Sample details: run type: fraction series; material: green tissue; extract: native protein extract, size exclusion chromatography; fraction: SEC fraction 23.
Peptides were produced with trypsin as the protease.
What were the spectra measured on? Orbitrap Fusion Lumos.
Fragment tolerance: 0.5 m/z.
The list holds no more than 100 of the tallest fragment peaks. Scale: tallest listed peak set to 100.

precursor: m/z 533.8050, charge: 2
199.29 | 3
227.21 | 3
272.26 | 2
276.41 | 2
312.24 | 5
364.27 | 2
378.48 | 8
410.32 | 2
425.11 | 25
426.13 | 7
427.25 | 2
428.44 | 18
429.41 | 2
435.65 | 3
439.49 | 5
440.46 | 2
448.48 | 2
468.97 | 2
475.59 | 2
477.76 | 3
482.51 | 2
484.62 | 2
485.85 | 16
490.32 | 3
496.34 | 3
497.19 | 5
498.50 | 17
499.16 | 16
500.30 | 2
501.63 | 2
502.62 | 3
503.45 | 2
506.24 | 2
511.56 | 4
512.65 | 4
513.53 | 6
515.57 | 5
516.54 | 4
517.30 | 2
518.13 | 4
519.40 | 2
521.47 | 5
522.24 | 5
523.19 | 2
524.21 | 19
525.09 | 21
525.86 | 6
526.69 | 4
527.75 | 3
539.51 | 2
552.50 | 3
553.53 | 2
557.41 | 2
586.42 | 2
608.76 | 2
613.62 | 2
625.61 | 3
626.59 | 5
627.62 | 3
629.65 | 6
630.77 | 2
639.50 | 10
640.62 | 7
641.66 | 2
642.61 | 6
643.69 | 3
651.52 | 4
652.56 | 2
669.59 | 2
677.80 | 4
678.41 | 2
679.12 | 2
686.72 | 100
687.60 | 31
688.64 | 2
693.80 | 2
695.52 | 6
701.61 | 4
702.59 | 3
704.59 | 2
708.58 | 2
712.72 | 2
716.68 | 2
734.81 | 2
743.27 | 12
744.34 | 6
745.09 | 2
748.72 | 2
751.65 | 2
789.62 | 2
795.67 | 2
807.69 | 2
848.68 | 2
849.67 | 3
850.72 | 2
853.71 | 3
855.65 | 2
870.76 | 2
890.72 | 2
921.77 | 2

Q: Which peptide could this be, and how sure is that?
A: PVDIVDRPR
Certainty: high, 95%
Not ruled out: nothing close

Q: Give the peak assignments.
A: 272.26 is y2, 312.24 is b3, 378.48 is y6(2+), 425.11 is b4, 426.13 is b4 iso1, 428.44 is y3, 429.41 is y3 iso1, 525.09 is precursor-18(2+), 639.50 is b6, 642.61 is y5, 643.69 is y5 iso1, 795.67 is b7

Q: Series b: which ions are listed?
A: b3, b4, b6 and b7.

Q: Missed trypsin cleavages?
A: No missed sites.

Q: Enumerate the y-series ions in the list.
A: y2, y3, y5 and y6.

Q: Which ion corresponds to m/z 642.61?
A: Identity of m/z 642.61: y5 - the last 5 residues (VDRPR), charge 1+.